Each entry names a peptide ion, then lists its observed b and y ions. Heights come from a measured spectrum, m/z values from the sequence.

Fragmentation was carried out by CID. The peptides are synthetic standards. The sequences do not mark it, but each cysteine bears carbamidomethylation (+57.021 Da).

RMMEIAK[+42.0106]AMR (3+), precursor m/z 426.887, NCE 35
175.119 12 y1
189.102 2 y3²⁺
274.155 28 y4²⁺
288.149 1 b2
306.159 43 y2
309.673 68 y5²⁺
331.162 18 b5²⁺
366.680 61 b6²⁺
377.197 100 y3
419.189 5 b3
451.733 81 b7²⁺
487.252 67 b8²⁺
496.257 3 y8²⁺
547.302 70 y4
548.232 67 b4
552.772 17 b9²⁺
561.777 2 y9²⁺
618.339 51 y5
661.316 58 b5
731.423 5 y6
732.353 13 b6
860.466 1 y7
902.459 1 b7
973.496 3 b8

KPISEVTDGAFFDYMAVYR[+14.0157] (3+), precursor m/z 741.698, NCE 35
226.155 1 b2
278.160 1 b5²⁺
327.695 3 b6²⁺
339.239 4 b3
352.198 49 y2
378.219 5 b7²⁺
408.707 6 y6²⁺
426.271 14 b4
435.732 36 b8²⁺
451.266 65 y3
464.243 5 b9²⁺
466.221 4 y7²⁺
499.761 9 b10²⁺
522.303 100 y4
539.755 29 y8²⁺
555.314 6 b5
573.295 31 b11²⁺
613.289 33 y9²⁺
646.830 38 b12²⁺
648.808 10 y10²⁺
653.344 76 y5
654.382 40 b6
677.318 41 y11²⁺
704.343 98 b13²⁺
734.832 4 y12²⁺
755.430 6 b7
785.875 28 b14²⁺
816.407 52 y6
834.890 38 y14²⁺
851.395 60 b15²⁺
870.457 44 b8
886.914 49 b16²⁺
899.411 4 y15²⁺
927.478 21 b9
931.434 77 y7
936.448 63 b17²⁺
942.927 4 y16²⁺
998.515 38 b10
999.469 19 y17²⁺
1017.979 20 b18²⁺
1047.996 17 y18²⁺
1078.503 54 y8
1145.584 23 b11
1225.571 12 y9
1292.652 2 b12
1353.630 11 y11
1407.679 5 b13
1570.742 2 b14

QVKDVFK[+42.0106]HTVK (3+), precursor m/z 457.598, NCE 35
147.113 14 y1
228.134 4 b2
236.132 1 b4²⁺
242.648 6 y4²⁺
246.181 9 y2
285.666 1 b5²⁺
327.700 11 y5²⁺
347.229 14 y3
356.229 5 b3
359.200 2 b6²⁺
401.235 19 y6²⁺
444.253 5 b7²⁺
450.769 100 y7²⁺
471.256 20 b4
484.288 24 y4
508.282 11 y8²⁺
512.782 7 b8²⁺
563.306 7 b9²⁺
570.325 3 b5
572.330 29 y9²⁺
612.840 32 b10²⁺
621.864 7 y10²⁺
654.393 28 y5
717.393 7 b6
801.462 5 y6

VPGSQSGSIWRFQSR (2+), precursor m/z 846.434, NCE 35
262.151 3 y2
341.182 3 b4
390.210 8 y3
469.241 5 b5
537.278 41 y4
556.273 5 b6
568.802 5 y9²⁺
578.299 3 b11²⁺
612.318 10 y10²⁺
651.833 3 b12²⁺
676.347 23 y11²⁺
693.379 5 y5
700.326 10 b8
715.862 15 b13²⁺
719.863 28 y12²⁺
748.374 100 y13²⁺
759.378 10 b14²⁺
796.900 67 y14²⁺
813.410 28 b9
879.458 5 y6
992.542 5 y7
1079.574 5 y8
1136.596 3 y9
1155.591 18 b11
1223.628 5 y10
1302.659 8 b12
1430.718 10 b13
1517.750 18 b14

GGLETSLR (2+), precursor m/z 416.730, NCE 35
175.119 15 y1
228.134 30 b3
288.203 11 y2
303.166 2 y5²⁺
357.177 50 b4
359.708 46 y6²⁺
375.235 35 y3
388.219 7 y7²⁺
458.225 17 b5
476.283 100 y4
545.257 5 b6
605.325 80 y5
658.341 5 b7
718.409 3 y6

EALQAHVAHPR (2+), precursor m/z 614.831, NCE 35
175.119 3 y1
201.087 6 b2
272.172 78 y2
314.171 5 b3
358.701 9 y6²⁺
394.220 8 y7²⁺
409.231 67 y3
410.719 12 b8²⁺
442.230 5 b4
458.249 16 y8²⁺
480.268 99 y4
513.267 9 b5
514.791 58 y9²⁺
550.310 43 y10²⁺
579.336 67 y5
650.326 27 b6
716.395 100 y6
749.394 50 b7
787.432 80 y7
820.431 50 b8
915.491 24 y8
957.490 64 b9
1028.575 3 y9
1054.543 3 b10

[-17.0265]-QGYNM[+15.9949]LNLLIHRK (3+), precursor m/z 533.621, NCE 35
169.061 1 b2
220.640 4 y3²⁺
277.182 8 y4²⁺
303.214 2 y2
332.124 3 b3
333.724 8 y5²⁺
390.266 13 y6²⁺
440.273 5 y3
446.167 15 b4
447.288 45 y7²⁺
503.830 100 y8²⁺
553.357 4 y4
577.347 71 y9²⁺
593.202 39 b5
634.369 31 y10²⁺
666.441 2 y5
706.286 2 b6
715.900 8 y11²⁺
726.874 3 b12²⁺
820.329 2 b7
933.413 4 b8
1046.498 1 b9

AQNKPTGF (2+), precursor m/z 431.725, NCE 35
166.086 20 y1
200.103 36 b2
223.108 9 y2
314.146 5 b3
320.674 2 b6²⁺
324.155 2 y3
332.177 1 y6²⁺
349.185 5 b7²⁺
396.206 11 y7²⁺
421.208 15 y4
442.241 3 b4
539.294 2 b5
549.303 14 y5
640.341 9 b6
663.346 100 y6
697.363 11 b7

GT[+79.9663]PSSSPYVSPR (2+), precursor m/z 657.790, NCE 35
272.172 4 y2
359.204 23 y3
423.128 1 b4
458.272 3 y4
538.772 100 y10²⁺
597.192 2 b6
621.336 2 y5
629.279 1 y11²⁺
718.388 27 y6
805.420 13 y7
857.308 1 b8
892.452 7 y8
956.376 3 b9
979.484 2 y9
1043.408 1 b10
1076.537 2 y10

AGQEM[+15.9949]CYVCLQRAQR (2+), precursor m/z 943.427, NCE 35
303.178 5 y2
374.215 21 y3
386.167 6 b4
466.248 2 y7²⁺
530.316 6 y4
533.202 6 b5
597.314 25 y9²⁺
658.374 6 y5
677.329 27 y10²⁺
693.233 5 b6
750.847 100 y11²⁺
756.823 3 b12²⁺
771.458 13 y6
792.342 11 b13²⁺
815.368 17 y12²⁺
856.296 10 b7
879.398 71 y13²⁺
907.908 17 y14²⁺
931.489 13 y7
955.365 6 b8
1030.557 5 y8
1115.396 3 b9
1193.621 6 y9
1228.479 6 b10
1353.651 2 y10
1356.538 5 b11
1512.639 10 b12
1583.676 8 b13
1711.735 30 b14

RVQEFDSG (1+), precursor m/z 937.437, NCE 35
513.278 7 b4
660.346 3 b5
775.373 100 b6
862.405 3 b7

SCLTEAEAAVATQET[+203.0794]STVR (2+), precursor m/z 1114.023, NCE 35
361.154 2 b3
375.235 13 y3
462.202 32 b4
591.244 3 b5
598.294 1 y9²⁺
647.828 1 y10²⁺
662.281 7 b6
718.865 1 y12²⁺
766.394 7 y5
783.386 4 y13²⁺
791.324 6 b7
818.905 2 y14²⁺
862.361 23 b8
883.426 2 y15²⁺
895.437 12 y6
933.398 40 b9
990.492 9 y17²⁺
1023.495 7 y7
1032.467 100 b10
1070.507 8 y18²⁺
1103.504 16 b11
1124.543 10 y8
1195.580 20 y9
1204.551 26 b12
1294.649 3 y10
1332.610 17 b13
1461.653 28 b14
1565.765 4 y13
1636.802 3 y14
1852.812 1 b16

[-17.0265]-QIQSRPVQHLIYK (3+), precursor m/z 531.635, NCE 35
225.123 11 b2
310.176 18 y2
337.205 13 y5²⁺
347.188 2 b6²⁺
353.182 26 b3
396.722 4 b7²⁺
401.235 4 y6²⁺
423.260 15 y3
440.214 6 b4
460.751 4 b8²⁺
499.295 19 y8²⁺
536.344 4 y4
577.346 28 y9²⁺
585.823 63 b10²⁺
596.315 18 b5
620.862 100 y10²⁺
642.365 53 b11²⁺
673.403 31 y5
684.891 30 y11²⁺
723.896 39 b12²⁺
741.433 3 y12²⁺
792.436 19 b7
801.462 26 y6
900.530 1 y7
920.495 17 b8
997.583 3 y8
1057.554 1 b9

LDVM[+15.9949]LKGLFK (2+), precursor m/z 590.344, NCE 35
229.118 2 b2
294.181 4 y2
328.187 3 b3
407.265 2 y3
426.754 7 y7²⁺
464.287 14 y4
475.222 6 b4
476.288 100 y8²⁺
517.291 2 b9²⁺
533.802 21 y9²⁺
705.466 11 y6
716.401 2 b6
773.423 3 b7
852.501 7 y7
886.507 6 b8
951.570 3 y8
1033.575 8 b9